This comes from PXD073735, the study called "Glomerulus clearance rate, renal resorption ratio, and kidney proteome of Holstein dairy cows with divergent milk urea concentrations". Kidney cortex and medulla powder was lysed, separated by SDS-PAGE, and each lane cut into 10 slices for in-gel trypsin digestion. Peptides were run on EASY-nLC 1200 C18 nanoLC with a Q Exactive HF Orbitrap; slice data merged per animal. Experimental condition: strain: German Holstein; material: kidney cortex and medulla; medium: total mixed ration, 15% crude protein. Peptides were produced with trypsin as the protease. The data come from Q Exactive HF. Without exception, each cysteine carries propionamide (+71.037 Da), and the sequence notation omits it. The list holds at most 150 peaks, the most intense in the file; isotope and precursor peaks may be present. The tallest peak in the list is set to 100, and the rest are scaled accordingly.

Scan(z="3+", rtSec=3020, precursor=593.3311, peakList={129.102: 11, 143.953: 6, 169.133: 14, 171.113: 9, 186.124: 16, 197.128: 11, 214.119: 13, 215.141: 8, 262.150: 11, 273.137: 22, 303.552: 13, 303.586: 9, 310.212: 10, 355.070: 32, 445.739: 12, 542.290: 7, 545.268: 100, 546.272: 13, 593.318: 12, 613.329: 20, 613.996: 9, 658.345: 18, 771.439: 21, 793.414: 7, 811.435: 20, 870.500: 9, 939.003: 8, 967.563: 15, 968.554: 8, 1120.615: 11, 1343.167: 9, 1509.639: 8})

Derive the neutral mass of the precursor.
Computed: 1776.971 Da. Method: (m/z − 1.00728) × 3.

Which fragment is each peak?
y2+ +SR	262.15
y5+ +PGE	545.27
y5++	273.14
y6+ +L	658.35
y7+ +L	771.44
y8+ +V	870.50
y9+ +P	967.56
b5+	542.29
b6+ +A	613.33
b8+ +PT	811.44
b11+ +PVL	1120.62
b8-H2O+	793.41
b9-H2O++	445.74
int(PV-CO)	169.13
int(AV)	171.11
int(PV)	197.13
int(PVL)	310.21
y5+ 13C	546.27

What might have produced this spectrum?
KQDAVAPTPVLLPGESR - 99%

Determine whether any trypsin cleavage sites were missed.
1, located after K1.

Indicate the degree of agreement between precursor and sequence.
Calculated m/z: 593.3317; error: -1.1 ppm.